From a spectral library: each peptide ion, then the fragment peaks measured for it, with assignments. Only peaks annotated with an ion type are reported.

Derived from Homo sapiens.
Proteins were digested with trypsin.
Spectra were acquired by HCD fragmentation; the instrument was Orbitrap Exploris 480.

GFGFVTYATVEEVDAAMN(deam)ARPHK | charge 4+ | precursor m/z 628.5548
120.08:999 immonium F
129.10:462 y1-H2O
136.08:432 immonium Y
147.11:167 y1
177.10:821 a2
205.10:343 b2
258.11:172 internal DAA
262.12:152 b3
498.76:146 y9^2+
556.27:245 y10^2+
605.81:101 y11^2+
606.31:122 y11^2+ 13C
608.36:539 y5
670.33:125 y12^2+
723.39:414 y6
726.34:108 y13-NH3^2+
734.86:230 y13^2+
854.43:256 y7
870.44:88 y16^2+
925.48:164 y8
926.46:155 b9-H2O
996.51:114 y9
1111.56:206 y10
1468.70:64 y13
Estimated probability: 98%

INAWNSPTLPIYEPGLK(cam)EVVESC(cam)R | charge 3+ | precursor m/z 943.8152
136.08:204 immonium Y
155.08:52 internal PG
158.09:66 y1-NH3
159.09:366 immonium W
171.11:42 internal GL
175.12:84 y1
181.10:109 internal PT-H2O
183.15:139 internal LP-CO
185.09:48 internal SP
199.11:110 internal PT
211.15:162 internal LP
228.13:615 b2
258.12:109 internal AW
268.13:132 internal SPT-H2O
286.14:84 internal SPT
294.18:122 internal PTL-H2O
299.17:539 b3
301.13:81 internal WN
312.19:67 internal PTL
372.17:149 internal NAW
422.18:129 y3
457.26:134 a4
485.26:79 b4
503.25:255 internal PIYE
551.23:80 y4
650.30:125 y5
665.84:430 y11^2+
669.31:56 b6-NH3
686.34:53 b6
749.36:104 y6
811.90:87 y13^2+
812.40:98 y13^2+ 13C
878.41:130 y7
908.47:71 y15-NH3^2+
916.97:658 y15^2+
1063.53:155 y8
1072.56:273 y18^2+
1116.07:92 y19^2+
1330.68:999 y11
1459.71:243 y12
1622.79:222 y13
1832.92:472 y15
Estimated probability: 90%